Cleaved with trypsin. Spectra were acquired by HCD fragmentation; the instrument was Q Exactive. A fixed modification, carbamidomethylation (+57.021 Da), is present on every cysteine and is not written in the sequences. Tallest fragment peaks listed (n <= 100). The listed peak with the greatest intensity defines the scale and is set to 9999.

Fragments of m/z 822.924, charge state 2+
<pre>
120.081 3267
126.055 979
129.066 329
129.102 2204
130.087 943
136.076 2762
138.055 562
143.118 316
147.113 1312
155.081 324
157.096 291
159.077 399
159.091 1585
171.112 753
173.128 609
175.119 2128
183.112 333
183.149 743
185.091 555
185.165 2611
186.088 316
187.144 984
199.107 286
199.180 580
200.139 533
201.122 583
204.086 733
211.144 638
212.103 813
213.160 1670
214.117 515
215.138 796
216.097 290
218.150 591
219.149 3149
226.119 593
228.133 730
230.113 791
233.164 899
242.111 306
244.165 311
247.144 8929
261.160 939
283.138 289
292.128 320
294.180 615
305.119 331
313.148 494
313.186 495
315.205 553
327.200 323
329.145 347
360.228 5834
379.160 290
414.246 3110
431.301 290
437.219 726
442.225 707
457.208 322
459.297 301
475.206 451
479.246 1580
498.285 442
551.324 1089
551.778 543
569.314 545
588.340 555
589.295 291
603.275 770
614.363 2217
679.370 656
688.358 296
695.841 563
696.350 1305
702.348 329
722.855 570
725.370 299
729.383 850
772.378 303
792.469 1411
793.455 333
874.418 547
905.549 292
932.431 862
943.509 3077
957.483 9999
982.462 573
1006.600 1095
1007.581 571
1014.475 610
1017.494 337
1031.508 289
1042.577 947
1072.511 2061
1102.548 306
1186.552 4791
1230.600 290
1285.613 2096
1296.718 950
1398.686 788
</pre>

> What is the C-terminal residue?
The residue is arginine (R).

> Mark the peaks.
175.119 is y1 +R, 414.246 is y4 +PAA, 614.363 is y6 +SL, 729.383 is y7 +D, 957.483 is y9 +PM, 479.246 is y9++, 1072.511 is y10 +D, 1186.552 is y11 +N, 1285.613 is y12 +V, 247.144 is b2 +VF, 360.228 is b3 +L, 459.297 is b4 +V, 219.149 is a2, 431.301 is a4, 173.128 is int SL-CO, 183.112 is int SL-H2O, 183.149 is int LP-CO, 185.165 is int LV-CO, 201.122 is int SL, 211.144 is int LP, 213.160 is int LV, 214.117 is int VN, 233.164 is int FL-CO, 261.160 is int FL, 327.200 is int LVN, 329.145 is int VND, 120.081 is imm F

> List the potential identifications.
VFLVNDPMDSLPAAR
Confidence in the match: confident, 99%

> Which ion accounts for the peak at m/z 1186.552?
m/z 1186.552 is identified as y11, representing the last 11 residues (NDPMDSLPAAR), charge 1+.

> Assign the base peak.
Ion: y9. m/z: 957.483. Corresponds to the last 9 residues (PMDSLPAAR), charge 1+.

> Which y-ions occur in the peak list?
y1, y4, y6, y7, y9, y10, y11 and y12.